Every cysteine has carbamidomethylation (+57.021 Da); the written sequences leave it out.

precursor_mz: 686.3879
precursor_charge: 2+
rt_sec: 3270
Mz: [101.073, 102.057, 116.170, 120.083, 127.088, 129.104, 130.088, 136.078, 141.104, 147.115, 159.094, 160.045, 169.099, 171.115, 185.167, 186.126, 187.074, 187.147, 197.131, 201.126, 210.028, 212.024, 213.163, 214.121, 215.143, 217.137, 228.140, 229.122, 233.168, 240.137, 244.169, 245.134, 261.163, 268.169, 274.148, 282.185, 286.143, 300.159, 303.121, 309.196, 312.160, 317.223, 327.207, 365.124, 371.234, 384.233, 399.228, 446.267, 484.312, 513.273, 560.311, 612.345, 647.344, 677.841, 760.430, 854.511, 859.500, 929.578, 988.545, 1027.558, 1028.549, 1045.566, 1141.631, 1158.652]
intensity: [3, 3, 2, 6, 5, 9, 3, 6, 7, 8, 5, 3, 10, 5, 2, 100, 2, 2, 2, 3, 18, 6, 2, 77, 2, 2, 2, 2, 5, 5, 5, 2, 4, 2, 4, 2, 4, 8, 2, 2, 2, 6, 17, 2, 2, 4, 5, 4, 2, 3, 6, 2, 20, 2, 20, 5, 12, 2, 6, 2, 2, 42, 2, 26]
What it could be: {"NVIGEVLSNEGLK": 0.99}
Modified residues: none
Calculated mass: 1370.7405 Da
Precursor error: +15.1 ppm
Intensity explained: 75%
Cleavages seen: 10 of 12
Protein match: 2,3-bisphosphoglycerate-independent phosphoglycerate mutase (gpmI, A0AAW9K1F3)
Observed mass: 1370.761 Da
Explained peaks:
186.126 a2
214.121 b2
1045.566 y10
1158.652 y11
647.344 y6
760.430 y7
327.207 b3
859.500 y8
129.104 y1-18
300.159 internal IGE
147.115 y1
560.311 y5
988.545 y9
317.223 y3
399.228 internal VIGE
171.115 internal IG
286.143 internal GEV
384.233 b4
446.267 y4
513.273 b5
201.126 internal LS
130.088 y1-17
102.057 imm(E)
185.167 internal VI-28
213.163 internal VI
309.196 b3-18
229.122 internal EV
187.074 internal GE
1141.631 y11-17
612.345 b6
1027.558 y10-18

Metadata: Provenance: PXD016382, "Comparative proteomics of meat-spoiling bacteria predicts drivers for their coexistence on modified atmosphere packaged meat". Conditions of this sample: material: bacterial cells; medium: meat simulation medium; time: exponential growth phase. Proteolytic enzyme: trypsin. Recorded with HCD fragmentation (instrument: Q Exactive HF-X).